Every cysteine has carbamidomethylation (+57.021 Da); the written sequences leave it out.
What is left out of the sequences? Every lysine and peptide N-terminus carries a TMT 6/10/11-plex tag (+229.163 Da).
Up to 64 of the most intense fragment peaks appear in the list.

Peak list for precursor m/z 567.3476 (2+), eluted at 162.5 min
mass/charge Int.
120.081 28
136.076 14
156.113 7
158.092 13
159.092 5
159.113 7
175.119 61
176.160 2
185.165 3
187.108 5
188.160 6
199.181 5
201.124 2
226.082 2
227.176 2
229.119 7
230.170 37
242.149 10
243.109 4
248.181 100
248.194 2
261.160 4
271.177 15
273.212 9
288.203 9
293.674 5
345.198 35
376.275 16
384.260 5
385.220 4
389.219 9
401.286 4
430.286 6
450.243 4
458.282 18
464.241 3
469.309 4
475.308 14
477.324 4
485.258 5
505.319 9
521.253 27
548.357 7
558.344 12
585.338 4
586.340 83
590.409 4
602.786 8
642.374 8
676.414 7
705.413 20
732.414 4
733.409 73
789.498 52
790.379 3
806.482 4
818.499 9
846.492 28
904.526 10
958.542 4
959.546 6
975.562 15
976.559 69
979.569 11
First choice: DLQFLLR
Assignment confidence: 0.99
Elemental formula: C50[13C]4H89N12[15N]O13 | Calculated monoisotopic mass: 1132.6807 Da | Error: -0.1 ppm | Bond coverage: 6 of 6 | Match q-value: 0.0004 | Protein: Alpha-1,6-mannosylglycoprotein 6-beta-N-acetylglucosaminyltransferase A (MGAT5, Q09328) | Protein's organism: Homo sapiens | Observed mass: 1132.681 Da
Assigned peaks: 586.340: b3 | 733.409: b4 | 175.119: y1 | 789.498: y6 | 230.170: whole tag | 345.198: b1 | 120.081: immonium F | 846.492: b5 | 705.413: a4 | 458.282: b2 | 271.177: y2-NH3 | 158.092: y1-NH3 | 558.344: precursor-H2O++ | 242.149: LQ internal | 389.219: LQF internal | 818.499: a5 | 288.203: y2 | 676.414: y5 | 548.357: y4 | 430.286: a2 | 384.260: y3-NH3 | 199.181: LL-CO internal | 261.160: FL internal | 401.286: y3 | 227.176: LL internal

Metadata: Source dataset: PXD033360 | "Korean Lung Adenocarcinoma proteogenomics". Sample source (organism): Homo sapiens. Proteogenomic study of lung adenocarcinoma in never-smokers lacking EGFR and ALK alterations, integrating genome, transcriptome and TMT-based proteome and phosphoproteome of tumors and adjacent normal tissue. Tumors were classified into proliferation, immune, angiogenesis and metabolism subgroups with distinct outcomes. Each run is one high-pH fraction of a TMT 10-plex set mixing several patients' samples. Conditions of this sample: material: lung tissue; clinical group: never-smoker lung adenocarcinoma without EGFR or ALK alteration; extract: tryptic peptides, high-pH reversed-phase fraction, global proteome; fraction: 18. The peptides come from proteins digested with trypsin. Note that the data were acquired on Q Exactive with HCD fragmentation.